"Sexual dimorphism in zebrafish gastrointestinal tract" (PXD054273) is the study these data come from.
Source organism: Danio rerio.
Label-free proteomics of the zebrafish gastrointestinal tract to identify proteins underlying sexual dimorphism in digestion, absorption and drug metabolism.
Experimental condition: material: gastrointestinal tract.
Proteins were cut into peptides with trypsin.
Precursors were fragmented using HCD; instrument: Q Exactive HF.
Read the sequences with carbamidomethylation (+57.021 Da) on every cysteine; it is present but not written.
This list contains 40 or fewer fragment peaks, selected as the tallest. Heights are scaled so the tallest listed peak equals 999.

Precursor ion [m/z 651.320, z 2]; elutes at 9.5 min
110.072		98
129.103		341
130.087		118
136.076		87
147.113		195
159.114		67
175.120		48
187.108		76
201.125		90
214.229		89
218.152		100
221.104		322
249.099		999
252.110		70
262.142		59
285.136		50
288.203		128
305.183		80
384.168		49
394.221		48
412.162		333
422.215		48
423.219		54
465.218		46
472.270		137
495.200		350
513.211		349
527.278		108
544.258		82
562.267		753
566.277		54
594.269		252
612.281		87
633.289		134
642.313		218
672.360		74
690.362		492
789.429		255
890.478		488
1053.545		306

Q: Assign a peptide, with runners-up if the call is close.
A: {"(pyro)-QHYTVKPCSAK": "99%"}

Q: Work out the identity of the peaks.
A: imm. H = 110.072 | y1-H2O = 129.103 | y1-NH3 = 130.087 | imm. Y = 136.076 | y1 = 147.113 | y2-NH3 = 201.125 | y2 = 218.152 | a2 = 221.104 | b2 = 249.099 | y3 = 305.183 | a3 = 384.168 | b3 = 412.162 | y4 = 465.218 | b4-H2O = 495.200 | b4 = 513.211 | y9++ = 527.278 | y5-H2O = 544.258 | y5 = 562.267 | b5-H2O = 594.269 | b5 = 612.281 | precursor-H2O++ = 642.313 | y6 = 690.362 | y7 = 789.429 | y8 = 890.478 | y9 = 1053.545

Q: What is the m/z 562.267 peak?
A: m/z 562.267: y5, the last 5 residues (PCSAK), charge 1+.

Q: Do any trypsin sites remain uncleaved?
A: Missed cleavages: none.